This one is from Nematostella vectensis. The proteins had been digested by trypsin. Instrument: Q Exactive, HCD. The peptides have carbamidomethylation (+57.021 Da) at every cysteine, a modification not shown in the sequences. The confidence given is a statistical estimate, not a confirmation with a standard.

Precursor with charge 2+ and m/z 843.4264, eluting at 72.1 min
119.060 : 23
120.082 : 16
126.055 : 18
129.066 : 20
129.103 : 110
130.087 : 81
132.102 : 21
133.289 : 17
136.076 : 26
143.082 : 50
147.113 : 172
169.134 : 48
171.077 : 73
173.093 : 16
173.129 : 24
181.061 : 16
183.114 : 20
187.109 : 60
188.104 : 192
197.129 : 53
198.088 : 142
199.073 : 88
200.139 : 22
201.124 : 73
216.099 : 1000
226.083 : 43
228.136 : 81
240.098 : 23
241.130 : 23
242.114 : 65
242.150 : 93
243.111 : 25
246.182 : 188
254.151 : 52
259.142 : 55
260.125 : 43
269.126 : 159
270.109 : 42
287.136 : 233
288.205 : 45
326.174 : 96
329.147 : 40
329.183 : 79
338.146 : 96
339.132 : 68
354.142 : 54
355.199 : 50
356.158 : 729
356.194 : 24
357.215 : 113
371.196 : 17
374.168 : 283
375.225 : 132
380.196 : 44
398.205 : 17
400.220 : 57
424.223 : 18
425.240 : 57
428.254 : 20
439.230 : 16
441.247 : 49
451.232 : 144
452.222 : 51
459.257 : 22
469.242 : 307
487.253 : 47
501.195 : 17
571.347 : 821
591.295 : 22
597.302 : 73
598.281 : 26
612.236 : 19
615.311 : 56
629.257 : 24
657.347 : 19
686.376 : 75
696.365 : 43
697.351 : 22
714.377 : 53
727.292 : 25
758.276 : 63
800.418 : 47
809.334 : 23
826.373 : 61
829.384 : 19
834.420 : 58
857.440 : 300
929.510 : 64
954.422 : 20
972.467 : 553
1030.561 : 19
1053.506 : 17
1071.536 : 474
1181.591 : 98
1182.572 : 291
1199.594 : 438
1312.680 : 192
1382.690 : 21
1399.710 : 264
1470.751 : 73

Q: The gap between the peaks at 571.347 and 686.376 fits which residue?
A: The match is aspartate (D): gap 115.029, residue mass 115.027.

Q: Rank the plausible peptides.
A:
1. NTASIQVDGNDPVEVK: confident, 99%

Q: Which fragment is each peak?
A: 147.113 (y_1); 246.182 (y_2); 375.225 (y_3); 571.347 (y_5); 686.376 (y_6); 800.418 (y_7); 857.440 (y_8); 972.467 (y_9); 1071.536 (y_10); 1199.594 (y_11); 1312.680 (y_12); 1399.710 (y_13); 1470.751 (y_14); 216.099 (b_2); 287.136 (b_3); 374.168 (b_4); 487.253 (b_5); 615.311 (b_6); 714.377 (b_7); 129.103 (y_1-H2O); 130.087 (y_1-NH3); 357.215 (y_3-H2O); 1181.591 (y_11-H2O); 1182.572 (y_11-NH3); 591.295 (y_11-H2O^2+); 1382.690 (y_13-NH3); 198.088 (b_2-H2O); 199.073 (b_2-NH3); 269.126 (b_3-H2O); 270.109 (b_3-NH3); 356.158 (b_4-H2O); 469.242 (b_5-H2O); 597.302 (b_6-H2O); 598.281 (b_6-NH3); 696.365 (b_7-H2O); 697.351 (b_7-NH3); 188.104 (a_2); 259.142 (a_3); 459.257 (a_5); 834.420 (parent-H2O^2+); 169.134 (int PV-CO); 173.093 (int TA); 173.129 (int SI-CO); 183.114 (int SI-H2O); 197.129 (int PV); 200.139 (int QV-CO); 201.124 (int SI); 228.136 (int QV); 242.114 (int TAS-H2O); 242.150 (int IQ); 260.125 (int TAS); 326.174 (int PVE); 329.183 (int SIQ); 400.220 (int ASIQ); 425.240 (int PVEV); 428.254 (int SIQV)

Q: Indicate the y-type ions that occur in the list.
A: y1, y2, y3, y5, y6, y7, y8, y9, y10, y11, y12, y13 and y14.

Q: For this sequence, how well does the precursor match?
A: m/z calculated: 843.4207. Resulting error: +6.8 ppm.